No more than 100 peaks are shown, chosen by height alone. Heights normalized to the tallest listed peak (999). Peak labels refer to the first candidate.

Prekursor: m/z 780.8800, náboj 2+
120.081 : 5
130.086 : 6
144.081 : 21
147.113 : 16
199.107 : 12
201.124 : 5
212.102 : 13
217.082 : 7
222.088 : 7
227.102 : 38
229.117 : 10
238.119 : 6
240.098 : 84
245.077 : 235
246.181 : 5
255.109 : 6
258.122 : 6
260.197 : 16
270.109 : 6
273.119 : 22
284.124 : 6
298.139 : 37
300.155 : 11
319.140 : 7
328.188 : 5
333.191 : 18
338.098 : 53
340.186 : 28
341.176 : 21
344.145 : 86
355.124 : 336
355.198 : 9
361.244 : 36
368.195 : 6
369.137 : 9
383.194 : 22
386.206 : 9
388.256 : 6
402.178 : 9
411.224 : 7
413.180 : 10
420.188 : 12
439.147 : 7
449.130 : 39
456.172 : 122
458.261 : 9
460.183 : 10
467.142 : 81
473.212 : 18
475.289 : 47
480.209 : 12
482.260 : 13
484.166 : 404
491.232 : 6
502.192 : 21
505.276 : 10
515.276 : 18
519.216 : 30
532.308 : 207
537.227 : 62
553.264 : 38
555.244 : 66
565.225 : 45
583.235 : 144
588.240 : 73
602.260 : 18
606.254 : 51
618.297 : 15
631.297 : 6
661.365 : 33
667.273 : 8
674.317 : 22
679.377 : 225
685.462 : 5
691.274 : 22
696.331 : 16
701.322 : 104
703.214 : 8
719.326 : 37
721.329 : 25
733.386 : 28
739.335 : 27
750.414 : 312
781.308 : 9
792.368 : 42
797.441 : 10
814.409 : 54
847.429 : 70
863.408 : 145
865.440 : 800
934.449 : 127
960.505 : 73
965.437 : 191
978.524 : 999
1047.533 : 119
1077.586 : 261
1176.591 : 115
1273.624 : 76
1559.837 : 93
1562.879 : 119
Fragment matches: y1 (147.113) | y2 (260.197) | y3 (361.244) | y4 (475.289) | y5 (532.308) | y6 (679.377) | y7 (750.414) | y8 (865.440) | y9 (978.524) | y10 (1077.586) | b2 (240.098) | b3 (355.124) | b4 (484.166) | b5 (583.235) | y1-NH3 (130.086) | y4-NH3 (458.261) | y6-H2O (661.365) | y7-NH3 (733.386) | y8-H2O (847.429) | b2-H2O (222.088) | b3-NH3 (338.098) | b4-NH3 (467.142) | b5-H2O (565.225) | a2 (212.102) | a4 (456.172) | a5 (555.244) | internal EV-CO (201.124) | internal DE-CO (217.082) | internal EV (229.117) | internal DE (245.077) | internal GNT-H2O (255.109) | internal GNT (273.119) | internal IDA (300.155) | internal FGN (319.140) | internal VID (328.188) | internal DEV (344.145) | internal FGNT (420.188) | imm F (120.081)
Sequence: [Gln->pyro-Glu]-QQDEVIDAFGNTIK
Conf.: very high, 99%
Molecular formula: C68H105N17O25
Calculated mass: 1559.7468 Da
Precursor mass error: -0.8 ppm
Explained intensity: 69%
Taxon: Chlamydomonas reinhardtii
Neutral mass: 1559.745 Da
Residues whose order the peaks leave open: Q1-Q2

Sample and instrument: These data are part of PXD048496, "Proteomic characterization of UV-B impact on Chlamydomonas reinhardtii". The sample derives from Chlamydomonas reinhardtii. The sample: material: cells, membrane-enriched pellet; treatment: control (UV-B blocked); time: 16 h; medium: High Salt Medium. Peptides were generated by digestion with trypsin. Recorded on Q Exactive HF.